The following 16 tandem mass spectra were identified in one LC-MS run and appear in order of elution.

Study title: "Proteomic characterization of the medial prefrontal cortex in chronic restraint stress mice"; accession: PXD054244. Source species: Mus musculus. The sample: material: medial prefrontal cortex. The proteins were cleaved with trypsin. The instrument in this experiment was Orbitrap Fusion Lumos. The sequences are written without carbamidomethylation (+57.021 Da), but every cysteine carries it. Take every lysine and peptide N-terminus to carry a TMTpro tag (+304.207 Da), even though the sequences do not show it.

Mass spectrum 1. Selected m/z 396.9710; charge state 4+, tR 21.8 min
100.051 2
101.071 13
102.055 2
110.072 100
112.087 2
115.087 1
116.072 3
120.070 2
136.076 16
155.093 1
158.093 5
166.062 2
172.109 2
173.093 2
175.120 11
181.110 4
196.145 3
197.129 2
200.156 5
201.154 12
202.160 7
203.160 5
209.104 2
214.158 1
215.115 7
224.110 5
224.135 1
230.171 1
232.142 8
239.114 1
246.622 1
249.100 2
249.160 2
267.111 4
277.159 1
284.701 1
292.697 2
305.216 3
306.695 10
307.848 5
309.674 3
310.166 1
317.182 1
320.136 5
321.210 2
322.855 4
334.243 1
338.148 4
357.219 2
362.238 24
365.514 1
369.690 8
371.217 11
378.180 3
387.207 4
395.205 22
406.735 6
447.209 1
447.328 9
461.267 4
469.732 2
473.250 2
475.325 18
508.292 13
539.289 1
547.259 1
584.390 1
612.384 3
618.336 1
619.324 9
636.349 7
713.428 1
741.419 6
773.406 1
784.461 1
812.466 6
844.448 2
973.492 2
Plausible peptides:
- GLHEAHQLYGR [firm, 99%]
Identified fragments: imm(Q) 101.071 | imm(E) 102.055 | imm(H) 110.072 | imm(R-17) 112.087 | imm(Y) 136.076 | y(1)-17 158.093 | y(1) 175.120 | int. AH-28 181.110 | int. AH 209.104 | y(2)-17 215.115 | y(2) 232.142 | int. HE-28 239.114 | int. HE-18 249.100 | int. HE 267.111 | whole tag 305.216 | b(3)^2 306.695 | y(5)-17^2 310.166 | b(6)^3 317.182 | int. HEA-18 320.136 | a(1) 334.243 | int. HEA 338.148 | b(1) 362.238 | b(4)^2 371.217 | y(3)-17 378.180 | y(6)^2 387.207 | y(3) 395.205 | b(5)^2 406.735 | a(2) 447.328 | b(2) 475.325 | y(4) 508.292 | b(7)^2 539.289 | y(9)-17^2 547.259 | a(3) 584.390 | b(3) 612.384 | y(5)-17 619.324 | y(5) 636.349 | a(4) 713.428 | b(4) 741.419 | y(6) 773.406 | b(5) 812.466 | y(7) 844.448 | y(8) 973.492

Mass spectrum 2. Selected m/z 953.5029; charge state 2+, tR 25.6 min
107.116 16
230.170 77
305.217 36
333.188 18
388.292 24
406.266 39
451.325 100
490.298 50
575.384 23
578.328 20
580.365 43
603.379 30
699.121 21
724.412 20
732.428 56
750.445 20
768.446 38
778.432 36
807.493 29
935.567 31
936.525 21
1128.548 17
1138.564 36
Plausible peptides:
- TLGSDSTGDTSEK [good, 90%]
Identified fragments: whole tag 305.217 | b(1) 406.266 | y(1) 451.325 | y(2) 580.365 | y(4)-18 750.445 | y(4) 768.446 | b(5) 778.432 | b(9) 1138.564

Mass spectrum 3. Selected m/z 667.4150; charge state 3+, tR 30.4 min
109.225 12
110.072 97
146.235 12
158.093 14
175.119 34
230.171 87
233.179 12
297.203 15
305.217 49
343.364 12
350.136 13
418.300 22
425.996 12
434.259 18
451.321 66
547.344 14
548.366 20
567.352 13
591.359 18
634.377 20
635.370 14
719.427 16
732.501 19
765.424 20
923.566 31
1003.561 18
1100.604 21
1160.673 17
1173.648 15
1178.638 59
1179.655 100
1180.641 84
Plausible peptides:
- ELSKDSPALK [firm, 99%]
Identified fragments: whole tag 305.217 | b(1) 434.259 | y(1) 451.321 | b(2) 547.344 | b(5)^2 591.359 | b(3) 634.377 | y(4) 732.501

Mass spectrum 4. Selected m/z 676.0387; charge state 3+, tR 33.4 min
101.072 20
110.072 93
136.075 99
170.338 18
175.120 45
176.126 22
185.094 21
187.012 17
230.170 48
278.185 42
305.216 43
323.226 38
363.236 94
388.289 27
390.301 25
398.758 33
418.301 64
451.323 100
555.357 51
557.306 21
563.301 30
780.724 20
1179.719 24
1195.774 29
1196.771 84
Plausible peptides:
- LHLGAYPTEECK [good, 90%]
Identified fragments: imm(H) 110.072 | imm(Y) 136.075 | b(2)^2 278.185 | whole tag 305.216 | b(4)^2 363.236 | a(1) 390.301 | b(5)^2 398.758 | b(1) 418.301 | y(1) 451.323 | b(2) 555.357

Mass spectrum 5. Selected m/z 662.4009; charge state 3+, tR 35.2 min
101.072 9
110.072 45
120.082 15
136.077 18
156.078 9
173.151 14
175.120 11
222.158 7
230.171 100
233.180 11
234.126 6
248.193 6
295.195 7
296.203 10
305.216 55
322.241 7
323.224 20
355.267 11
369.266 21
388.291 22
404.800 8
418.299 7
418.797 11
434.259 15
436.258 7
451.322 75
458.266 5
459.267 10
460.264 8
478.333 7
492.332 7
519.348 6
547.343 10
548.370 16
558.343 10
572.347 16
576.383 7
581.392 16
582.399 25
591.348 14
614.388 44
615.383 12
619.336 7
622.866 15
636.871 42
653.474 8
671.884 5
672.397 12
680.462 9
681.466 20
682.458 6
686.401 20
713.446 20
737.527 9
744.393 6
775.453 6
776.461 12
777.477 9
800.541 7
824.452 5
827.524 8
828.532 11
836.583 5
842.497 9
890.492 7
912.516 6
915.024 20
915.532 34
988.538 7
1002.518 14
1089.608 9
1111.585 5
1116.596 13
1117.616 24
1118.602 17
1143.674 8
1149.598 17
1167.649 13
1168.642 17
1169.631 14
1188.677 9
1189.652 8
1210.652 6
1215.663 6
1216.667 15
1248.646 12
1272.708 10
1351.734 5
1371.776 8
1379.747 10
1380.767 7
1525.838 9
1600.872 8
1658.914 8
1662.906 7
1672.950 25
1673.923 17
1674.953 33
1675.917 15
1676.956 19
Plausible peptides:
- KVFCEVYK [firm, 99%]
Identified fragments: imm(F) 120.082 | imm(Y) 136.077 | whole tag 305.216 | b(1)^2 369.266 | b(2)^2 418.797 | y(1) 451.322 | b(3)^2 492.332 | b(4)^2 572.347 | y(2) 614.388 | b(5)^2 636.871 | b(6)^2 686.401 | y(3) 713.446 | b(1) 737.527 | b(2) 836.583 | y(4) 842.497 | y(5) 1002.518 | b(4) 1143.674 | y(6) 1149.598 | y(7) 1248.646 | b(5) 1272.708 | b(6) 1371.776

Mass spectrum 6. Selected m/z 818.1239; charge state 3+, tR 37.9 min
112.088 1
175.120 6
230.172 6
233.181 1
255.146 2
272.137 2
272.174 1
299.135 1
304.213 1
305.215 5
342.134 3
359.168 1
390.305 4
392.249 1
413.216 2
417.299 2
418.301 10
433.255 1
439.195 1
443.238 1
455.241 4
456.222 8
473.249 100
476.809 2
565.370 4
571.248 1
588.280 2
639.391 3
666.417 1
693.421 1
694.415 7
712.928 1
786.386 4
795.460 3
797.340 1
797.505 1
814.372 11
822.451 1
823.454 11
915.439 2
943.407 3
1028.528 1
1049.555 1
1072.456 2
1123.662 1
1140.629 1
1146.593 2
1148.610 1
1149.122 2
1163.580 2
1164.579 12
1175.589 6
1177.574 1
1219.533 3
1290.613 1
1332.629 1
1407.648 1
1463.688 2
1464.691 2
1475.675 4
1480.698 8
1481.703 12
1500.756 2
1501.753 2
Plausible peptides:
- SKQPLDFIEGNQNTPR [good, 90%]
Identified fragments: imm(R-17) 112.088 | y(1) 175.120 | y(2)-17 255.146 | y(2) 272.174 | whole tag 305.215 | b(1) 392.249 | b(3)^2 476.809 | b(6)^2 639.391 | b(7)^2 712.928 | y(7) 786.386 | y(8) 915.439 | y(9) 1028.528 | y(10) 1175.589 | y(11) 1290.613 | y(13) 1500.756 | y(13) isotope 1501.753
Looks chimeric with: LFEEPEDPSNR (2+), giving y(4) 473.249 | b(2) 565.370 | y(5) 588.280 | b(3) 694.415 | y(7) 814.372 | b(4) 823.454 | b(6) 1049.555 | y(9) 1072.456 | b(7) 1164.579 | y(10) 1219.533

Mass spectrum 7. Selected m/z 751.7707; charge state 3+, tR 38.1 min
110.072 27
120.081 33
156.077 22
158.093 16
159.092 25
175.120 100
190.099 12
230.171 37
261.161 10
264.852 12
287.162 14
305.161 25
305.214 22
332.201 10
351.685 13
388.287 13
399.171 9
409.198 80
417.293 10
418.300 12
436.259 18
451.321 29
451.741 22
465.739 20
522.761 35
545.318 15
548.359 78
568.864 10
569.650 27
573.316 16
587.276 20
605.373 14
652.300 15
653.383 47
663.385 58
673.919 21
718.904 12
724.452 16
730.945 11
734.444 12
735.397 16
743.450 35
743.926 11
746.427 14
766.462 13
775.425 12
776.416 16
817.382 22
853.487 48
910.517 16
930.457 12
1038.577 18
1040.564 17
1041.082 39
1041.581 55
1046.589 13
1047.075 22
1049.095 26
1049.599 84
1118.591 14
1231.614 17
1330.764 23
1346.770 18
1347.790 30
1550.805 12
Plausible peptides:
- RKENPIEDDLIFR [firm, 99%]
Identified fragments: imm(F) 120.081 | y(1)-17 158.093 | y(1) 175.120 | y(2)-17 305.161 | whole tag 305.214 | y(5)^2 332.201 | y(4) 548.359 | b(4)^2 568.864 | y(5) 663.385 | b(6)^2 673.919 | b(9)^2 853.487 | y(10) 1231.614

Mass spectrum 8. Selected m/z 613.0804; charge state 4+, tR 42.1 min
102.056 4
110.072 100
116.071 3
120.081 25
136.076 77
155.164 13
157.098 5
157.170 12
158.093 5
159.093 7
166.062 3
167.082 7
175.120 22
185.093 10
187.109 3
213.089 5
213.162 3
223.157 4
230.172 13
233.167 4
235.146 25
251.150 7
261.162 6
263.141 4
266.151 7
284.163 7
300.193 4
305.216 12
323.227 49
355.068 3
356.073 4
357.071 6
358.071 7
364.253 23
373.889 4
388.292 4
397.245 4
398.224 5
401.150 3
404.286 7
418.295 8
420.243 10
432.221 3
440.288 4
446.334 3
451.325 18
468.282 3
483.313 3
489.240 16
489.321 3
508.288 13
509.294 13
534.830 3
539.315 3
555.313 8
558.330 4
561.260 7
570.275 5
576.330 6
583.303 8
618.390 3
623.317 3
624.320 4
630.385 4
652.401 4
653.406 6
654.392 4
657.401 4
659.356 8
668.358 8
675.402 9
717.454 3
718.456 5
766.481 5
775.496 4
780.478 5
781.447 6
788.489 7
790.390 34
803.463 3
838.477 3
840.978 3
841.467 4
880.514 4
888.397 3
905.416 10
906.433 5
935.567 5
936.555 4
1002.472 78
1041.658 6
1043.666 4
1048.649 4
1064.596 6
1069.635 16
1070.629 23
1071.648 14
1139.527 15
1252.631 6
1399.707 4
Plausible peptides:
- VYSPSVLFLHPDMGIGGAER [firm, 99%]
Identified fragments: imm(E) 102.056 | imm(H) 110.072 | imm(F) 120.081 | imm(Y) 136.076 | int. SP-28 157.098 | y(1)-17 158.093 | int. SP-18 167.082 | y(1) 175.120 | int. SP 185.093 | int. SV 187.109 | int. PD 213.089 | int. VL 213.162 | int. LH-28 223.157 | int. LF-28 233.167 | int. LH 251.150 | int. LF 261.162 | int. PSV-18 266.151 | int. PSV 284.163 | int. SVL 300.193 | whole tag 305.216 | int. PSVL 397.245 | int. FLH 398.224 | int. PDMG 401.150 | b(1) 404.286 | y(4) 432.221 | y(5) 489.240 | y(11)-18^2 561.260 | y(11)^2 570.275 | int. PSVLFL 657.401 | y(7) 659.356 | y(8) 790.390 | b(5) 838.477 | y(9)-17 888.397 | y(9) 905.416 | y(10) 1002.472 | y(11) 1139.527 | y(12) 1252.631

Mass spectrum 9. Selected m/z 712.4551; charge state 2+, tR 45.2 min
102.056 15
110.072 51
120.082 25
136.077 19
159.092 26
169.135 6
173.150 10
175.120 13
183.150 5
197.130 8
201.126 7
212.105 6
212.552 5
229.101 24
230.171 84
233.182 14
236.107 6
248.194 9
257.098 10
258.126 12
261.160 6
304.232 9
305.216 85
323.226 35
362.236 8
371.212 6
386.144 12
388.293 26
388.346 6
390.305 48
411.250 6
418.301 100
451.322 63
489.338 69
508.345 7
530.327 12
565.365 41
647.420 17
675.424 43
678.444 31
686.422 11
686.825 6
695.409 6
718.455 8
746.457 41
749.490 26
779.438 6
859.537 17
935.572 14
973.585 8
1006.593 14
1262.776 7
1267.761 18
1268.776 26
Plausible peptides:
- IAWALNK [firm, 99%]
Identified fragments: imm(W) 159.092 | int. AW 258.126 | whole tag 305.216 | int. WAL 371.212 | a(1) 390.305 | b(1) 418.301 | y(1) 451.322 | b(2) 489.338 | y(2) 565.365 | a(3) 647.420 | b(3) 675.424 | y(3) 678.444 | b(4) 746.457 | y(4) 749.490 | b(5) 859.537 | y(5) 935.572 | b(6) 973.585

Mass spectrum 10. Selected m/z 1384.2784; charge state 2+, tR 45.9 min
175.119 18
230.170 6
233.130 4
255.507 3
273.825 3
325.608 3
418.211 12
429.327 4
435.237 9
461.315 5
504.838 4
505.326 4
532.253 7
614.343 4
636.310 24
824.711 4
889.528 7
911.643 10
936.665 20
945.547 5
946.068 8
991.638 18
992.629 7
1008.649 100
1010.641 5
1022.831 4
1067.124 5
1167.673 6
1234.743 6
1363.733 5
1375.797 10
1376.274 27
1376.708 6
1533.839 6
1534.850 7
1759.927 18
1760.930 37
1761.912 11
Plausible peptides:
- RKDPELWGSVLLESNPYR [good, 90%]
Identified fragments: y(1) 175.119 | y(3)-17 418.211 | y(3) 435.237 | b(1) 461.315 | y(4)-17 532.253 | y(5) 636.310 | b(11)^2 945.547 | b(3) 1008.649 | b(5) 1234.743 | y(15) 1759.927 | y(15) isotope 1760.930

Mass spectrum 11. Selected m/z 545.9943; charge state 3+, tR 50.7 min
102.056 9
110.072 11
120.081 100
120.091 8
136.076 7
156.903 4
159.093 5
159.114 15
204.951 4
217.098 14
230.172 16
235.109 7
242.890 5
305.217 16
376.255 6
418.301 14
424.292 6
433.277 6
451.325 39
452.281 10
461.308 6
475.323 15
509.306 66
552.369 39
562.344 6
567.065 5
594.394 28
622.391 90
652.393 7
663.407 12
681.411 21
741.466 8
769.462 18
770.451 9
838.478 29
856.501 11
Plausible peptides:
- FGLFSVETK [firm, 99%]
Identified fragments: imm(E) 102.056 | imm(F) 120.081 | int. FS-18 217.098 | int. FS 235.109 | whole tag 305.217 | a(1) 424.292 | y(1) 451.325 | b(1) 452.281 | b(2) 509.306 | y(2) 552.369 | a(3) 594.394 | b(3) 622.391 | y(3)-18 663.407 | y(3) 681.411 | a(4) 741.466 | b(4) 769.462 | b(5)-18 838.478 | b(5) 856.501

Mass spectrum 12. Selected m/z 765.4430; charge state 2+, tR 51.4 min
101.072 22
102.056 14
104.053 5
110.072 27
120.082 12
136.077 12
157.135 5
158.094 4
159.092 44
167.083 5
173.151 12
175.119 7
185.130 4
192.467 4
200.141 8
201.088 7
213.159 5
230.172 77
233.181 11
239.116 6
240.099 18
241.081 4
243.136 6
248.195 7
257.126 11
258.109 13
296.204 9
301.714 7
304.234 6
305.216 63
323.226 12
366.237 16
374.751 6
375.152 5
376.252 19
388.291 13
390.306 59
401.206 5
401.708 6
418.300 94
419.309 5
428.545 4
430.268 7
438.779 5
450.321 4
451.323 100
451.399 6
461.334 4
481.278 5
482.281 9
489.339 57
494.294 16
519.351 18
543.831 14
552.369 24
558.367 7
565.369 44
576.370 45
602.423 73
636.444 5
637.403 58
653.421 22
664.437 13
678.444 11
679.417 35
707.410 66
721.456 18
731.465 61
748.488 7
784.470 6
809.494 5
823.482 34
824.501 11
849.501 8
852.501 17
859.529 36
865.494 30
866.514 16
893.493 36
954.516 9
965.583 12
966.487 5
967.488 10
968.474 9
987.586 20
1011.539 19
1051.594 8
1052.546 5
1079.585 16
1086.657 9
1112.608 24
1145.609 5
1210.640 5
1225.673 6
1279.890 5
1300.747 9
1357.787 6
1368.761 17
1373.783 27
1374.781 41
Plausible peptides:
- LTGMWWK [firm, 99%]
Identified fragments: imm(M) 104.053 | imm(W) 159.092 | whole tag 305.216 | int. GMW 375.152 | a(1) 390.306 | b(1) 418.300 | y(1) 451.323 | b(2) 519.351 | b(3)-18 558.367 | b(3) 576.370 | y(2) 637.403 | a(4) 679.417 | b(4) 707.410 | y(3) 823.482 | a(5) 865.494 | b(5) 893.493 | y(4) 954.516 | y(5) 1011.539 | b(6) 1079.585
Looks chimeric with: AILEQQVLAEELTTK (3+), giving b(2) 489.339 | y(2) 552.369 | b(3) 602.423 | y(3) 653.421 | b(4) 731.465 | b(5) 859.529 | b(6) 987.586 | b(7) 1086.657

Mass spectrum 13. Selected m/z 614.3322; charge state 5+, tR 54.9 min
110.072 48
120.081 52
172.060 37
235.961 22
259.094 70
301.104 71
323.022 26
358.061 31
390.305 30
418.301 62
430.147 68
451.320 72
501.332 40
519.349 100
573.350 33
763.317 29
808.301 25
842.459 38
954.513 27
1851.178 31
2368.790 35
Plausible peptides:
- LTPLEACAHSFFDELRDPNVK [good, 90%]
Identified fragments: imm(H) 110.072 | imm(F) 120.081 | a(1) 390.305 | b(1) 418.301 | y(1) 451.320 | b(2)-18 501.332 | b(2) 519.349 | y(7)^2 573.350 | y(11)^2 842.459 | y(13)^2 954.513

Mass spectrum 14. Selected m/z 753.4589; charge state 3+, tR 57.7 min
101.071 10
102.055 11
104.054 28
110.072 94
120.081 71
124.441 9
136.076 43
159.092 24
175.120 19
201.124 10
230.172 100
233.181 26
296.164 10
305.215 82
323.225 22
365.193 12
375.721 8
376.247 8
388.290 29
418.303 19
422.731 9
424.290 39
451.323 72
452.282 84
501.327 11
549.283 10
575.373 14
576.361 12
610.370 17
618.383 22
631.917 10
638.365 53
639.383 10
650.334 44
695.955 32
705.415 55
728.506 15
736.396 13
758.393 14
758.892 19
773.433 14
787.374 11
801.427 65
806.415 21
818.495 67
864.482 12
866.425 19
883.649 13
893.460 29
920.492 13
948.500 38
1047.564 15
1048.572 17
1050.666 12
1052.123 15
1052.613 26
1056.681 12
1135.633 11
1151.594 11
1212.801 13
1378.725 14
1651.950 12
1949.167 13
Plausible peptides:
- FWYFVSQLKK [firm, 99%]
Identified fragments: imm(Q) 101.071 | imm(F) 120.081 | imm(Y) 136.076 | imm(W) 159.092 | whole tag 305.215 | a(1) 424.290 | y(1) 451.323 | b(1) 452.282 | a(2) 610.370 | b(2) 638.365 | a(3) 773.433 | b(3) 801.427 | b(4) 948.500 | b(5) 1047.564 | b(5) isotope 1048.572

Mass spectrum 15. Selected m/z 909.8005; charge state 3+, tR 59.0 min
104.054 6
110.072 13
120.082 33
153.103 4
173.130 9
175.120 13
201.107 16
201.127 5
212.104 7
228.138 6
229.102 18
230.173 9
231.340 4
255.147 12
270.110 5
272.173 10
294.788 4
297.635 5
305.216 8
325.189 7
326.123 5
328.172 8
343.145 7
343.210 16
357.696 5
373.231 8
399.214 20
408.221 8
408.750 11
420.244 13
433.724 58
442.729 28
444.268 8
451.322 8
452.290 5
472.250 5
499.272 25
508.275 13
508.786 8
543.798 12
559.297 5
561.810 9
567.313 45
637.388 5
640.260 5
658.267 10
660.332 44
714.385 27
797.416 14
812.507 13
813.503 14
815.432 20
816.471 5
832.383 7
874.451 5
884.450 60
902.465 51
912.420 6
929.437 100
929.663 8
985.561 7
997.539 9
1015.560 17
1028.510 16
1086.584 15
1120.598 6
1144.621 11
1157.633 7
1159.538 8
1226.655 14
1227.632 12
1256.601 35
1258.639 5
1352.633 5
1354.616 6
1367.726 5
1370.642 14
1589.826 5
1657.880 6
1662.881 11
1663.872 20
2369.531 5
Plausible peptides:
- DFFTSLAASINPMVPGDTSEAPR [firm, 99%]
Identified fragments: imm(M) 104.054 | imm(F) 120.082 | y(1) 175.120 | int. PM-28 201.107 | int. NP 212.104 | int. IN 228.138 | int. PM 229.102 | y(2)-17 255.147 | int. PGD 270.110 | y(2) 272.173 | whole tag 305.216 | int. INP 325.189 | int. PMV 328.172 | int. NPM 343.145 | y(3) 343.210 | b(1) 420.244 | y(4) 472.250 | b(2) 567.313 | y(6) 660.332 | b(3) 714.385 | b(4)-18 797.416 | b(4) 815.432 | y(8) 832.383 | b(5)-18 884.450 | b(5) 902.465 | y(9)-17 912.420 | y(9) 929.437 | b(6)-18 997.539 | b(6) 1015.560 | y(10) 1028.510 | b(7) 1086.584 | b(8) 1157.633 | y(11) 1159.538 | b(9)-18 1226.655 | y(12) 1256.601 | y(13)-18 1352.633 | y(13) 1370.642

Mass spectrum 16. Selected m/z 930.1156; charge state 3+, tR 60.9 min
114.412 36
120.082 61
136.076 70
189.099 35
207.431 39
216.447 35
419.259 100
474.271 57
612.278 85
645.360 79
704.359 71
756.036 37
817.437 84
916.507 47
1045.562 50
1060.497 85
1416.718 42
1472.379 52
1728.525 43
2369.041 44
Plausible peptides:
- NPEGDENYMEFLEVLTEGLER [good, 90%]
Identified fragments: imm(F) 120.082 | imm(Y) 136.076 | b(1) 419.259 | y(4) 474.271 | b(3) 645.360 | y(6) 704.359 | y(7) 817.437 | y(8) 916.507 | y(9) 1045.562 | b(7) 1060.497 | y(12)-18 1416.718